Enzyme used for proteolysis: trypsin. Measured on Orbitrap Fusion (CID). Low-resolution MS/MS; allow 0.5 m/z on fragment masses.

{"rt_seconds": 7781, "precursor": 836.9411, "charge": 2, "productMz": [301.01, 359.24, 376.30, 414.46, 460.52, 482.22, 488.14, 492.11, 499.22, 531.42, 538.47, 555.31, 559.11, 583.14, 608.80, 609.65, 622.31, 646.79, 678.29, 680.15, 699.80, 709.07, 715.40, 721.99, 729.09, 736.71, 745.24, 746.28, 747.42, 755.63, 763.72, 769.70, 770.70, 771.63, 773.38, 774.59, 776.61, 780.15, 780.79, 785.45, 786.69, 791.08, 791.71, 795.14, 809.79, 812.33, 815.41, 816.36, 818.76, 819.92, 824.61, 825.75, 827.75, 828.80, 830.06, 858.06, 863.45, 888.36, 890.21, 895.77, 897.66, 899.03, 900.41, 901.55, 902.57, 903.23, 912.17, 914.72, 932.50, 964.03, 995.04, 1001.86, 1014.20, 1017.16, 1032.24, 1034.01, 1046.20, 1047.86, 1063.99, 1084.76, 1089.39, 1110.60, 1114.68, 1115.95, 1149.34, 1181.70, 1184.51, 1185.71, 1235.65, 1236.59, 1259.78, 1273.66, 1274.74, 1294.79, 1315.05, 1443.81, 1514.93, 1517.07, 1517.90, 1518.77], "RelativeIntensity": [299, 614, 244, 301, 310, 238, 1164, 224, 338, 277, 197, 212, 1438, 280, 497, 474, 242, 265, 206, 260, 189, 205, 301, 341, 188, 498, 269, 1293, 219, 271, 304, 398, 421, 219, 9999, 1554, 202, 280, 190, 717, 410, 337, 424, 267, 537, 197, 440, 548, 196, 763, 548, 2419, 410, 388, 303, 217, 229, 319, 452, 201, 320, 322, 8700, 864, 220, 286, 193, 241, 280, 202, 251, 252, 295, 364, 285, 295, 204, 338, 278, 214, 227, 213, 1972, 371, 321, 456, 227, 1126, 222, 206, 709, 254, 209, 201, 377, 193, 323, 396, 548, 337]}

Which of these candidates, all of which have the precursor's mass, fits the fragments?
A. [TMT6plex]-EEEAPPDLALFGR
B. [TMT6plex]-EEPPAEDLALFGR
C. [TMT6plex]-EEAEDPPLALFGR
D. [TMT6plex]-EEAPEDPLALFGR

Answer: D

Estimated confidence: 99%
Interpreted peaks: {"773.38": "y7", "1114.68": "y10 +PED", "1185.71": "y11 +A", "359.24": "b1 +[TMT6plex]-E", "488.14": "b2 +E", "559.11": "b3 +A", "785.45": "b5 +PE", "900.41": "b6 +D", "1110.60": "b8 +PL", "1181.70": "b9 +A", "1294.79": "b10 +L", "531.42": "a3", "901.55": "b6 iso1"}